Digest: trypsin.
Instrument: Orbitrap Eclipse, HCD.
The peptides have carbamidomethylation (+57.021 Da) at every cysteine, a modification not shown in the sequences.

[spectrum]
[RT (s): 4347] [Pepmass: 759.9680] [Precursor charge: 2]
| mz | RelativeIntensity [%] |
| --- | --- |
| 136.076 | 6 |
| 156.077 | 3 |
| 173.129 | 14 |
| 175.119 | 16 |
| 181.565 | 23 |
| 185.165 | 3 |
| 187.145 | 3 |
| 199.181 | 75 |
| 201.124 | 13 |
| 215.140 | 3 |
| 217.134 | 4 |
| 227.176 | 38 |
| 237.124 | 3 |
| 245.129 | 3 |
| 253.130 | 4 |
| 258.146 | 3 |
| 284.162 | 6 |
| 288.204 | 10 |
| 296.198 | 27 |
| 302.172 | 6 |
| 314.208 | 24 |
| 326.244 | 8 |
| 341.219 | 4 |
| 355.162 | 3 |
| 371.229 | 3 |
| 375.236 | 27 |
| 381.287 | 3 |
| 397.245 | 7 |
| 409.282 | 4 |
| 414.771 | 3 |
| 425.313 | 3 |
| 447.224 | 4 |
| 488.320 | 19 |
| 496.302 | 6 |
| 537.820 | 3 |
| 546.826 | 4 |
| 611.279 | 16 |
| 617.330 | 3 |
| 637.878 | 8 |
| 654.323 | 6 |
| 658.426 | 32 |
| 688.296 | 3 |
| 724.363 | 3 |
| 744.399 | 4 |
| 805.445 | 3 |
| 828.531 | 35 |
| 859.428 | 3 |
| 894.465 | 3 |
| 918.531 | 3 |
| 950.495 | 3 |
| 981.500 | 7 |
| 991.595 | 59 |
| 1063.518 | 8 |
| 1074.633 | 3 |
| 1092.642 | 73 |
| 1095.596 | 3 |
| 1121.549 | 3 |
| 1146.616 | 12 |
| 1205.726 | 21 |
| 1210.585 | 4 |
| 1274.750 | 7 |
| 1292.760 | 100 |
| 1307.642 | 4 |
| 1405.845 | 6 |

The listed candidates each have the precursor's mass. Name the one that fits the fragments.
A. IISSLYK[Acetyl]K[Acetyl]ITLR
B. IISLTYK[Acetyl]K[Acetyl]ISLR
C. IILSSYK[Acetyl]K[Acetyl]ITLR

IISLTYK[Acetyl]K[Acetyl]ISLR, choice B.

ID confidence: very likely
Peak identities: imm(Y) (136.076) | int IS-CO (173.129) | y1 (175.119) | int LT-CO (187.145) | a2 (199.181) | int IS (201.124) | int LT (215.140) | b2 (227.176) | int SLT-H2O (284.162) | y2 (288.204) | b3-H2O (296.198) | int SLT (302.172) | b3 (314.208) | int K[Acetyl]K[Acetyl] (341.219) | int K[Acetyl]IS (371.229) | y3 (375.236) | b4-H2O (409.282) | y6++ (414.771) | y4 (488.320) | y7++ (496.302) | y8-H2O++ (537.820) | y8++ (546.826) | y10-H2O++ (637.878) | y5 (658.426) | y6 (828.531) | y7 (991.595) | y8-H2O (1074.633) | y8 (1092.642) | y9 (1205.726) | y10-H2O (1274.750) | y10 (1292.760) | y11 (1405.845)